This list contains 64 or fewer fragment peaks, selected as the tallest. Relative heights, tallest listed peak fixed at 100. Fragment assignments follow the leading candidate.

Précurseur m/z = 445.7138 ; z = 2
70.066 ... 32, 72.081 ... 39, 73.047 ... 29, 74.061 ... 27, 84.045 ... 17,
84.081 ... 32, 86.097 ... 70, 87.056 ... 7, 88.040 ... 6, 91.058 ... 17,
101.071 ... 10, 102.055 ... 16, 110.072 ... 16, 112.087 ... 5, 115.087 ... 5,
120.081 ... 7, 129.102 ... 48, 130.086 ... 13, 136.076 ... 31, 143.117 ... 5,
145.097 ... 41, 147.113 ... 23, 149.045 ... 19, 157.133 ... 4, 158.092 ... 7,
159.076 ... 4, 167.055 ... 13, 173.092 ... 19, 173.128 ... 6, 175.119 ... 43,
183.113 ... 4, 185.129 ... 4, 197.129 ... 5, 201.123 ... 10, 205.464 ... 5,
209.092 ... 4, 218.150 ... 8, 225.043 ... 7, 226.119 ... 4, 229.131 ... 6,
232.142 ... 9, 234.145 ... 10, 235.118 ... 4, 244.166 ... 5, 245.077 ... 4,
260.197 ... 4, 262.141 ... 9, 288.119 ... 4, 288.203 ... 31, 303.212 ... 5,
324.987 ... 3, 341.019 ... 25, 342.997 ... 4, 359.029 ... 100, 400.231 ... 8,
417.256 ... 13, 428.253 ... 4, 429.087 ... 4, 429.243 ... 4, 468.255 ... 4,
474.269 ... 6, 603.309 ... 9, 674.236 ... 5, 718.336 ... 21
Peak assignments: 175.119 y1 +R | 288.203 y2 +L | 474.269 y4 +AD | 603.309 y5 +E | 718.336 y6 +D | 173.092 b2 +TA | 288.119 b3 +D | 158.092 y1-NH3 | 74.061 a1 | 145.097 a2 | 84.045 immonium E-H2O | 86.097 immonium L/I | 88.040 immonium D | 102.055 immonium E | 112.087 immonium R-NH3
What it could be:
1. TADEADLR (prob. 0.98)
Formula: C35H59N11O16
Theoretical neutral mass: 889.4141 Da
Mass error: -1.2 ppm
Cleavages seen: 5 of 7
Protein: ATP-dependent DNA helicase Q5 (RECQL5, O94762)
Taxon: Homo sapiens
Residues the ladder does not order: T1-A2, A5-D6

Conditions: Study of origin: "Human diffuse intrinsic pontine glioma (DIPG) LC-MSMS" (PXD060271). The sample analysed here came from Homo sapiens. The sample: material: cells; extract: anti-Flag immunoprecipitation. The digest was prepared with trypsin. Precursors were fragmented using HCD; instrument: Q Exactive HF.